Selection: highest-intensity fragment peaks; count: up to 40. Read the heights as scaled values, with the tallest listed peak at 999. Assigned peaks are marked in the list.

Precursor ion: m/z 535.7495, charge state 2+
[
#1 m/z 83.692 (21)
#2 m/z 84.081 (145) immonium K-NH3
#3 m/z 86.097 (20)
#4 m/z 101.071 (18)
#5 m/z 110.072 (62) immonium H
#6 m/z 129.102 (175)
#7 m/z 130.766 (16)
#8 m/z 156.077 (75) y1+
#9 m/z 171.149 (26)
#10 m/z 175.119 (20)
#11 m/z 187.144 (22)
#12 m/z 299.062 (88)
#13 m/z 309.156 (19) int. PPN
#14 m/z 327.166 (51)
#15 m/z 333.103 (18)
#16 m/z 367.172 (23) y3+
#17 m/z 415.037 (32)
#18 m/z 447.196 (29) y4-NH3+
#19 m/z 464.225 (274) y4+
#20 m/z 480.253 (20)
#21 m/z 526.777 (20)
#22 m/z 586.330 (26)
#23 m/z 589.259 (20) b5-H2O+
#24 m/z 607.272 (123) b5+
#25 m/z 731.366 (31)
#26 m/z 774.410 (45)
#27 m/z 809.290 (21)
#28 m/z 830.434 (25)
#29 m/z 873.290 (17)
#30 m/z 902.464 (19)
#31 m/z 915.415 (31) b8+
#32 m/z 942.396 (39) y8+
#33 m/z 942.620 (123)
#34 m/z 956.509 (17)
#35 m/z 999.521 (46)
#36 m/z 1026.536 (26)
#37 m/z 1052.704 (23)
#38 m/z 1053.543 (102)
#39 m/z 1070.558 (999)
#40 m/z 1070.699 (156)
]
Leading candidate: KSFEDPPNH [almost certain]
PTMs: none | Molecular formula: C47H67N13O16 | Bonds covered: 4 of 8 | Source protein: DNA (cytosine-5)-methyltransferase 1 (DNMT1, P26358) | Precursor neutral mass: 1069.484 Da

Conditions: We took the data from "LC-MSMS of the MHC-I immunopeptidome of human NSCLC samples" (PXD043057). The sample originates from Homo sapiens. Sample details: material: lung tumor tissue; clinical group: non-small cell lung carcinoma; extract: MHC class I immunoprecipitation (W6/32), eluted peptides. The samples were not digested with a protease. Instrument: orbitrap.